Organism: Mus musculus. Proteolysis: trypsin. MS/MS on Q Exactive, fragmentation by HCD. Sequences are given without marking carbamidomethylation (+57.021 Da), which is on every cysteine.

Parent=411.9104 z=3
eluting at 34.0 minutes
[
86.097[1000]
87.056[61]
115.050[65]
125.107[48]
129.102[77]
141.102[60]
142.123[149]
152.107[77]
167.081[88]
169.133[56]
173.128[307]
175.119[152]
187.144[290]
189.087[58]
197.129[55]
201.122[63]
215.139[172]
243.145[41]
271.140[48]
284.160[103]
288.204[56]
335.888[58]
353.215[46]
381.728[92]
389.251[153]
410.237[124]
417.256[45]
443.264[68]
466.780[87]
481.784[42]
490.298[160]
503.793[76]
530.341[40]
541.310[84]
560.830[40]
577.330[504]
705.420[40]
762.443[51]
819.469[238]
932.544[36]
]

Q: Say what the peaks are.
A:
| m/z | ion |
|---|---|
| 175.119 | y1 |
| 288.204 | y2 |
| 389.251 | y3 |
| 490.298 | y4 |
| 577.330 | y5 |
| 819.469 | y6 |
| 410.237 | y6^2 |
| 932.544 | y7 |
| 466.780 | y7^2 |
| 215.139 | b2 |
| 197.129 | b2-H2O |
| 284.160 | b3-H2O |
| 187.144 | a2 |
| 173.128 | internal-SI-CO |
| 189.087 | internal-TS |
| 201.122 | internal-SI |
| 443.264 | internal-SIK[GG] |
| 86.097 | Imm-L/I |

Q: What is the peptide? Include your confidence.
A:
  LTSIK[GG]STTLR - 99%

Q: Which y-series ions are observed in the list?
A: y1, y2, y3, y4, y5, y6 and y7.

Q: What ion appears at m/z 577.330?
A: The signal at m/z 577.330 is annotated y5: the last 5 residues (STTLR), charge 1+.

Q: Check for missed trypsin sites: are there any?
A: No.